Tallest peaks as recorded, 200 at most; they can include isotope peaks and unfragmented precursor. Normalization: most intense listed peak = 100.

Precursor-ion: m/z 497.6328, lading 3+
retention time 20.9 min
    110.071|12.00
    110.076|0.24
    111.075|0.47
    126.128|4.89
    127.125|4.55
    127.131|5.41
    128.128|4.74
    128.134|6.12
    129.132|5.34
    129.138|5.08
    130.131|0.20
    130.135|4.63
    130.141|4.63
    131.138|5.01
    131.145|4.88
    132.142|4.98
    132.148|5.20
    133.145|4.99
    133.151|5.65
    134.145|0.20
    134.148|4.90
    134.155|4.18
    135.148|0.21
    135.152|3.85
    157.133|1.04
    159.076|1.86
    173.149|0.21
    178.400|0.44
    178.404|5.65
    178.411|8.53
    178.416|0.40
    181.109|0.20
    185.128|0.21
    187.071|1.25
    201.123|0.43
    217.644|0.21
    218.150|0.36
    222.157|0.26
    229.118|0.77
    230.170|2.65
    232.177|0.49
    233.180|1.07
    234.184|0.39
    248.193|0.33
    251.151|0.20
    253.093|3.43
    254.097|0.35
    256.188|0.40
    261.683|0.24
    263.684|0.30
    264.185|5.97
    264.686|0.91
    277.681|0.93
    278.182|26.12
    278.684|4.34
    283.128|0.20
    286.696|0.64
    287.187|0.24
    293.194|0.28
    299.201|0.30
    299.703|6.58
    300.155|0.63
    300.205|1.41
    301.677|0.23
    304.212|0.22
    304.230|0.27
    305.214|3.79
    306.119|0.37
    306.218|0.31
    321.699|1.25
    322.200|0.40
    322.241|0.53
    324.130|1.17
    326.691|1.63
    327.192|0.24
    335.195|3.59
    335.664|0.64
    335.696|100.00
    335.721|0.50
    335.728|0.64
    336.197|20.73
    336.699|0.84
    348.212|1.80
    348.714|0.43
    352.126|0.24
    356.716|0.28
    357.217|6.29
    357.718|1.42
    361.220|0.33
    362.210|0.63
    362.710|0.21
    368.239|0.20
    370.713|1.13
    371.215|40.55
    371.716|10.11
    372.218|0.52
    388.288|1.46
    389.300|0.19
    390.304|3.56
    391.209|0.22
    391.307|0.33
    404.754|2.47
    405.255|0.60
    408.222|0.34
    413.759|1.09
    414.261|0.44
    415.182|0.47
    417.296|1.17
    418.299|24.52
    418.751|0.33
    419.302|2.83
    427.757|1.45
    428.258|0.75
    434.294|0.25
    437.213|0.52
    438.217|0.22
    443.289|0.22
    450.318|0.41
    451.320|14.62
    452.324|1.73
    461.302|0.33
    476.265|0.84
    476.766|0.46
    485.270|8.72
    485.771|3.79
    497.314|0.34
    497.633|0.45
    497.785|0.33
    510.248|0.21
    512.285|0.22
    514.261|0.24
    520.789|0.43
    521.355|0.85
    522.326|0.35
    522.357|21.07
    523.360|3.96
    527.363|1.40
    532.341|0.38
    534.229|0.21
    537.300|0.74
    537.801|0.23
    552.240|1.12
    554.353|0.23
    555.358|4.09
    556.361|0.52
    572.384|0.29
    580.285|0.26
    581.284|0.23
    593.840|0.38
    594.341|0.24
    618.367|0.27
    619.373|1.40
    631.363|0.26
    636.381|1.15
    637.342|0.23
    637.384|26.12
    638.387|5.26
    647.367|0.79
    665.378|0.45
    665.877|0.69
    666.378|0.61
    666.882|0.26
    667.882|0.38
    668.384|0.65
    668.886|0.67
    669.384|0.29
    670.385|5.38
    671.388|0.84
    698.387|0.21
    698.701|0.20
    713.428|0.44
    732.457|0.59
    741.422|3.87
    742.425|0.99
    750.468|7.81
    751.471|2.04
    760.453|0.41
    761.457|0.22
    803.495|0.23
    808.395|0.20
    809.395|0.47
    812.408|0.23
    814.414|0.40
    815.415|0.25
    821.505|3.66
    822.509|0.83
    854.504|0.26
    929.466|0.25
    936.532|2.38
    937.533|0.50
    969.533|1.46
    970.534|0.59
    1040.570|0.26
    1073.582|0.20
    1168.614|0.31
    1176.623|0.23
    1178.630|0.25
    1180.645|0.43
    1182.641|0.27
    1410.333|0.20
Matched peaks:
y1+ +K[+304.2071]: 451.32
y2+ +A: 522.36
y2++: 261.68
y3+ +D: 637.38
y4+ +L: 750.47
y5+ +A: 821.51
y6+ +D: 936.53
y7+ +H: 1073.58
y7++: 537.30
b1+ +[+304.2071]-L: 418.30
b2+ +H: 555.36
b2++: 278.18
b3+ +D: 670.39
b3++: 335.70
b4+ +A: 741.42
b4++: 371.22
b5+ +L: 854.50
b5++: 427.76
b6+ +D: 969.53
b6++: 485.27
b7+ +A: 1040.57
b7++: 520.79
y1-NH3+: 434.29
y3-H2O+: 619.37
y4-H2O+: 732.46
y5-H2O+: 803.50
b3-H2O++: 326.69
b4-H2O++: 362.21
b5-H2O++: 418.75
b6-H2O++: 476.27
a1+: 390.30
a2+: 527.36
a4+: 713.43
parent+++: 497.63
internal AL-CO: 157.13
internal DA-CO: 159.08
internal AL: 185.13
internal DA: 187.07
internal LD-CO: 201.12
internal LD: 229.12
internal HD: 253.09
internal DAL: 300.16
internal HDA: 324.13
internal DALD: 415.18
internal HDAL: 437.21
imm H: 110.07
whole tag: 305.21
reporter ion: 126.13
reporter ion: 127.13
reporter ion: 127.13
reporter ion: 128.13
reporter ion: 128.13
reporter ion: 129.13
reporter ion: 129.14
reporter ion: 130.13
reporter ion: 130.14
reporter ion: 130.14
reporter ion: 131.14
reporter ion: 131.15
reporter ion: 132.14
reporter ion: 132.15
reporter ion: 133.15
reporter ion: 133.15
reporter ion: 134.15
reporter ion: 134.15
reporter ion: 134.16
reporter ion: 135.15
reporter ion: 135.15
imm H 13C: 111.08
internal HD 13C: 254.10
b2++ 13C: 278.68
whole tag 13C: 306.22
b3-H2O++ 13C: 327.19
b3++ 13C: 336.20
b3++ 13C2: 336.70
b4-H2O++ 13C: 362.71
b4++ 13C: 371.72
b4++ 13C2: 372.22
a1+ 13C: 391.31
b1+ 13C: 419.30
b5++ 13C: 428.26
internal HDAL 13C: 438.22
y1+ 13C: 452.32
b6-H2O++ 13C: 476.77
b6++ 13C: 485.77
y2+ 13C: 523.36
y7++ 13C: 537.80
b2+ 13C: 556.36
y3+ 13C: 638.39
b3+ 13C: 671.39
b4+ 13C: 742.43
y4+ 13C: 751.47
y5+ 13C: 822.51
y6+ 13C: 937.53
b6+ 13C: 970.53
Rank 1: [+304.2071]-LHDALDAK[+304.2071] (confidence 0.99)
PTMs: a TMTpro tag on the N-terminus and a TMTpro tag on K8; Formula: C54[13C]14H113N13[15N]4O19; Precursor error: +1.1 ppm; Intensity explained: 85%; Bonds covered: 7 of 7; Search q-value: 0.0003; From protein: Fumarate hydratase, mitochondrial (FH, P07954); Protein's organism: Homo sapiens; Neutral mass: 1489.877 Da

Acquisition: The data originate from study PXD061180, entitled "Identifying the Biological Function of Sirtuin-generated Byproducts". Sample from Homo sapiens. Sample conditions: strain: HCT116; material: cell lysate; extract: soluble fraction after 48-58 °C heat gradient; multiplexed treatments: water control, O-acetyl-ADP-ribose, ADP-ribose, nicotinamide, NAD, AMP (1 mM each). Cleavage enzyme: trypsin. Spectra from Orbitrap Fusion Lumos, fragmentation method HCD.